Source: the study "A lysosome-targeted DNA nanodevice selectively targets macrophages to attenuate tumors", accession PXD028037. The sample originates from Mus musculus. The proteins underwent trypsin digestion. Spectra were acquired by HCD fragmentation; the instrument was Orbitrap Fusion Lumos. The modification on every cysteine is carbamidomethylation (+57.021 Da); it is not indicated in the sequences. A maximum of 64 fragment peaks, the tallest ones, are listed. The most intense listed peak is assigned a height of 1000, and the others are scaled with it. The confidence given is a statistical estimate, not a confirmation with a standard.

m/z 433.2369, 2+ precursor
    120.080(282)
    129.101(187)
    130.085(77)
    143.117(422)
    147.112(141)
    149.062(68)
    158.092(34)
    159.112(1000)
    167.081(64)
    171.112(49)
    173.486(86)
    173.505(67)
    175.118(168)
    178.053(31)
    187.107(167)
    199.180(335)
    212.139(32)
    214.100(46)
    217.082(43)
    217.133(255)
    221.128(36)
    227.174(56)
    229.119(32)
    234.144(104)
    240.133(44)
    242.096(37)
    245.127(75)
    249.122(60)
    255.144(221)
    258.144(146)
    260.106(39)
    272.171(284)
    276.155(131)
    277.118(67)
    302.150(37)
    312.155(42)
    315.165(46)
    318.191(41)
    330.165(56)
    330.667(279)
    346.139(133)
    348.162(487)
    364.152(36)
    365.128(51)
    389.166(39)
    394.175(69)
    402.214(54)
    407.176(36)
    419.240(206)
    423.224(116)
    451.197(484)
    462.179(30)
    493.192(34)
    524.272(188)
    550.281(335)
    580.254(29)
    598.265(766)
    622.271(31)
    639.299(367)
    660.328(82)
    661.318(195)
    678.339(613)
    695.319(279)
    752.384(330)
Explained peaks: 120.080 -> imm. F | 129.101 -> y1-H2O | 130.085 -> y1-NH3 | 147.112 -> y1 | 199.180 -> a2 | 227.174 -> b2 | 258.144 -> y2-H2O | 276.155 -> y2 | 312.155 -> LDT-H2O internal | 330.165 -> LDT internal | 346.139 -> DTF-H2O internal | 364.152 -> DTF internal | 423.224 -> y3 | 493.192 -> DTFE internal | 524.272 -> y4 | 622.271 -> y5-NH3 | 639.299 -> y5 | 752.384 -> y6
Putative peptide: ILDTFEK
Reliability: very high, 99%
Modifications: none
Elemental formula: C40H64N8O13
Theoretical neutral mass: 864.4593 Da
Precursor mass error: -0.0 ppm
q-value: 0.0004
Organism: Mus musculus
Probably mixed in: SVQMFPR (2+), giving 175.118 -> y1 | 187.107 -> b2 | 272.171 -> y2 | 315.165 -> b3 | 419.240 -> y3 | 550.281 -> y4 | 678.339 -> y5